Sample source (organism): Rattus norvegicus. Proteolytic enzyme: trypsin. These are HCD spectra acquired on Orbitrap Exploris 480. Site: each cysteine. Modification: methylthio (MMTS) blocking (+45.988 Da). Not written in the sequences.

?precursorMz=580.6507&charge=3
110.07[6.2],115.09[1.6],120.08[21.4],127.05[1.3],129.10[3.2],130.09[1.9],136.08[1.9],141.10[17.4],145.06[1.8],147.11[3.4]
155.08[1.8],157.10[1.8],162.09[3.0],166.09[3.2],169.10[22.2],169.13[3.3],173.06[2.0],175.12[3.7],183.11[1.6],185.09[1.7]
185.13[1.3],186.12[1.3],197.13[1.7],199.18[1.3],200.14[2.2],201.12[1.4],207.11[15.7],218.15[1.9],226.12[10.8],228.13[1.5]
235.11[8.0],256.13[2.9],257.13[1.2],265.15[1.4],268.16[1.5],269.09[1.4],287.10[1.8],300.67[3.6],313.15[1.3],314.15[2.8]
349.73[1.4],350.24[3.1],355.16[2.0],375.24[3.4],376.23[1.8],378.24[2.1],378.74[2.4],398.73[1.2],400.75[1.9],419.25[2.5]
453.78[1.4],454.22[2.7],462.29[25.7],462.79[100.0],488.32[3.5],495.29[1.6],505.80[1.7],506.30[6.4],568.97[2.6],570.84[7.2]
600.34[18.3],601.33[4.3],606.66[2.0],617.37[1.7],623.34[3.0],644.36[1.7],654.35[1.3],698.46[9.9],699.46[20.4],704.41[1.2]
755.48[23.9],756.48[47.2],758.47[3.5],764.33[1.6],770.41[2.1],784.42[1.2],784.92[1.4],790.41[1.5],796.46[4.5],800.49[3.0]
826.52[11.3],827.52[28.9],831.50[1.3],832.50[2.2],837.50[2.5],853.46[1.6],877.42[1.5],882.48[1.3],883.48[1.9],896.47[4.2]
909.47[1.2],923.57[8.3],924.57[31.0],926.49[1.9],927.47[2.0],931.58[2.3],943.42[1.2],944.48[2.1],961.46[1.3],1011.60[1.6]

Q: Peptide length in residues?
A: Length: 17 residues.

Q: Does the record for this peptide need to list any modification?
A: No, none.

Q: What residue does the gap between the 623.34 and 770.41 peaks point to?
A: That is a gap of 147.07, so it matches phenylalanine (F) (residue mass 147.07).

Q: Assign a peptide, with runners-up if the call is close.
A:
1) APLNVQFSSPVPGEAVK (near certain)

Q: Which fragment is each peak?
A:
ion	m/z
y(1)	147.11
y(6)	600.34
y(6)++	300.67
y(8)	796.46
y(8)++	398.73
y(9)	883.48
b(2)	169.10
b(5)	495.29
b(6)	623.34
b(7)	770.41
b(9)	944.48
y(1)-H2O	129.10
y(1)-NH3	130.09
a(2)	141.10
F immonium	120.08

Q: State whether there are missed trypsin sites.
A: No, none.

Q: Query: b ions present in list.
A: b2, b5, b6, b7 and b9.

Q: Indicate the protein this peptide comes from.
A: Filamin B (Flnb, A0A0G2JXT8), residues 878 to 894.